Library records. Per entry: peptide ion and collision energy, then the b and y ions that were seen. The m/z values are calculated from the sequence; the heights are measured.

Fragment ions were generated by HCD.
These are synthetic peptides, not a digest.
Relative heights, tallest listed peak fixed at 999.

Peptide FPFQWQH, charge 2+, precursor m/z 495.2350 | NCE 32
156.0768 889 y1
245.1284 420 b2
284.1353 100 y2
392.1969 50 b3
421.7008 999 y6 2+
470.2146 330 y3
520.2554 60 b4
598.2732 280 y4
706.3348 80 b5
745.3416 729 y5
842.3944 230 y6

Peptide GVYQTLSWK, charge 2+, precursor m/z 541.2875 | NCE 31
147.1128 384 y1
157.0972 292 b2
320.1605 123 b3
333.1921 261 y2
420.2242 430 y3
463.2425 230 y7 2+
533.3082 230 y4
634.3559 999 y5
762.4145 338 y6
925.4778 876 y7

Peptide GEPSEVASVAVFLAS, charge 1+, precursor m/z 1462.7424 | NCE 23
599.2672 90 b6
670.3043 140 b7
757.3363 70 b8
856.4047 480 b9
927.4418 529 b10
1026.5103 979 b11
1173.5786 809 b12
1276.6783 120 y13
1286.6627 959 b13
1357.6998 999 b14

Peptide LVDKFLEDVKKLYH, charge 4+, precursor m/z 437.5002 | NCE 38
156.0768 999 y1
213.1598 60 b2
280.6632 10 y4 2+
319.1401 340 y2
344.7107 110 y5 2+
394.2449 180 y6 2+
432.2242 160 y3
451.7584 50 y7 2+
456.2816 10 b4
473.9380 10 y11 3+
512.2803 10 y12 3+
516.2797 60 y8 2+
560.3191 270 y4
572.8217 90 y9 2+
603.3501 30 b5
646.3559 80 y10 2+
688.4141 130 y5
767.9169 20 y12 2+
787.4825 40 y6
902.5094 50 y7
1031.5520 60 y8
1144.6361 20 y9

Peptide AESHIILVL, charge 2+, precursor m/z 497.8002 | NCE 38
132.1019 490 y1
201.0870 30 b2
231.1703 140 y2
269.6346 10 b5 2+
425.1779 629 b4
538.2620 999 b5
651.3461 799 b6
764.4301 180 b7

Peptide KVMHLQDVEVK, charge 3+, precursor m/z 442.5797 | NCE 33
147.1128 999 y1
228.1707 118 b2
246.1812 881 y2
248.6387 73 b4 2+
305.1807 73 b5 2+
359.2112 59 b3
375.2238 132 y3
426.7234 441 b7 2+
474.2922 279 y4
476.2577 191 b8 2+
484.2640 676 y8 2+
496.2701 514 b4
540.7789 88 b9 2+
549.7842 279 y9 2+
589.3192 426 y5
590.3132 118 b10 2+
599.3184 294 y10 2+
717.3777 500 y6
737.4127 59 b6
830.4618 455 y7
852.4396 206 b7
951.5081 88 b8
967.5208 191 y8
1080.5507 118 b9

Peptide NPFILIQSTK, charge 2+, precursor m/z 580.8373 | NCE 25
147.1128 40 y1
212.1030 220 b2
248.1605 40 y2
335.1925 150 y3
345.2133 30 y6 2+
359.1714 410 b3
401.7553 20 y7 2+
463.2511 220 y4
472.2554 200 b4
475.2895 110 y8 2+
523.8159 779 y9 2+
576.3351 470 y5
585.3395 110 b5
689.4192 999 y6
698.4236 40 b6
802.5033 500 y7
826.4822 20 b7
949.5717 270 y8
1046.6245 10 y9

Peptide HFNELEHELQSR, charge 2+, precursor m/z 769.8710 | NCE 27
175.1190 80 y1
262.1510 90 y2
285.1346 899 b2
390.2096 90 y3
399.1775 100 b3
503.2936 180 y4
528.2201 190 b4
570.7858 40 y9 2+
627.8073 220 y10 2+
632.3362 200 y5
639.2991 30 b10 2+
641.3042 120 b5
701.3415 679 y11 2+
769.3951 460 y6
898.4377 360 y7
907.4057 70 b7
1011.5218 240 y8
1036.4482 120 b8
1140.5643 200 y9
1149.5323 40 b9
1254.6073 999 y10
1277.5909 30 b10
1401.6757 240 y11